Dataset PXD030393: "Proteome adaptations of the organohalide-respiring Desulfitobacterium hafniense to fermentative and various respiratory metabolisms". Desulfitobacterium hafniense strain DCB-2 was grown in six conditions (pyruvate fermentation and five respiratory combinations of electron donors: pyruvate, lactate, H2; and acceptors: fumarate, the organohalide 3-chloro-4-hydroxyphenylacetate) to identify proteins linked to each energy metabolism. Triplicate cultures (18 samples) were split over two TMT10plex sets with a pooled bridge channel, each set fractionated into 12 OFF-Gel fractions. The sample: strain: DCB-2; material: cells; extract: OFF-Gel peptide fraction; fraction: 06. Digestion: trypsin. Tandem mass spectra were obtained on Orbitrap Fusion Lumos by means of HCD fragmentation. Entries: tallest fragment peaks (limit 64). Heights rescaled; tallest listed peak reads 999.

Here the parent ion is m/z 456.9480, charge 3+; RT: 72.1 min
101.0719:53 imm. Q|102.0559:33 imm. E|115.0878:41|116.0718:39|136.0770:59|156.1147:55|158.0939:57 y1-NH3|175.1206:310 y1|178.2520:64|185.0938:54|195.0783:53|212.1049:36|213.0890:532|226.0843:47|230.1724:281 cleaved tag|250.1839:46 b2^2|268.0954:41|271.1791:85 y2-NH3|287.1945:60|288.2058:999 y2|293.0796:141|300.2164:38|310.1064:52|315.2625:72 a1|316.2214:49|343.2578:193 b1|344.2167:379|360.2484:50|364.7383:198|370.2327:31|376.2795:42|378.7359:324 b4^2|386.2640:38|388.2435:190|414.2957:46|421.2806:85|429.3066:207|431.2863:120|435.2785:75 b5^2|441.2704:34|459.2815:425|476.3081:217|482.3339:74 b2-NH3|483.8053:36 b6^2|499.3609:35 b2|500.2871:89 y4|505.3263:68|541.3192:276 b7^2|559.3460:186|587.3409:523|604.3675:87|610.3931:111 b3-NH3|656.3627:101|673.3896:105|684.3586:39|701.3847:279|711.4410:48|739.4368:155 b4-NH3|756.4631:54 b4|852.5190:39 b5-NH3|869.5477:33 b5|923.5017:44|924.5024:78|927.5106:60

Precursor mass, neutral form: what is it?
1367.822 Da, where the mass equals 3 times (m/z − 1.00728).

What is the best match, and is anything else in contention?
[TMT6plex]-LRQEIPDIR (99%)

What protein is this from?
Ribosomal protein uS12 methylthiotransferase RimO (rimO, Q24W37), residues 293 to 301.

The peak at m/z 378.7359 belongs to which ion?
Ion: b4^2. m/z: 378.7359. Corresponds to the first 4 residues (LRQE), charge 2+.

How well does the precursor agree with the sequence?
The error is +9.8 ppm relative to the theoretical m/z of 456.9435.

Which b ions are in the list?
b1, b2, b4, b5, b6 and b7.